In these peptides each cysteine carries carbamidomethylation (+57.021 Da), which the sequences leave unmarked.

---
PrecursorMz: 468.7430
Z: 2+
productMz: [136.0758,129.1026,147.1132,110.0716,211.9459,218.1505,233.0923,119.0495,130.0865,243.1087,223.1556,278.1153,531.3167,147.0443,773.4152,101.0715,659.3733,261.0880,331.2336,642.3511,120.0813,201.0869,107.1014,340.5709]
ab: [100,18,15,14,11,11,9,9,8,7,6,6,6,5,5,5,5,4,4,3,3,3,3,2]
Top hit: YNQAEIAK (high)
Formula: C41H65N11O14; Monoisotopic mass: 935.4712 Da; Precursor error: +0.2 ppm; Cleavages seen: 6 of 7; Observed mass: 935.471 Da; Order not fixed by the main ion series: A4-E5
Peak identities: y1 = 147.1132; y2 = 218.1505; y3 = 331.2336; y5 = 531.3167; y6 = 659.3733; y7 = 773.4152; b2 = 278.1153; y1-H2O = 129.1026; y1-NH3 = 130.0865; y6-NH3 = 642.3511; b2-NH3 = 261.0880; int. AE = 201.0869; int. NQ = 243.1087; imm. Q = 101.0715; imm. Y = 136.0758

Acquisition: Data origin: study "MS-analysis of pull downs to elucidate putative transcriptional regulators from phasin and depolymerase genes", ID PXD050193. The material is from Cupriavidus necator H16. The sample: strain: Re2058/pCB113 (derived from H16); material: promoter pull-down eluate from crude protein extract; medium: mineral salts medium with canola oil and urea; treatment: promoter DNA pull-down. The protease here was trypsin. Tandem mass spectra were obtained on Q Exactive HF. The software merged each recognised isotope cluster into one peak at charge 1.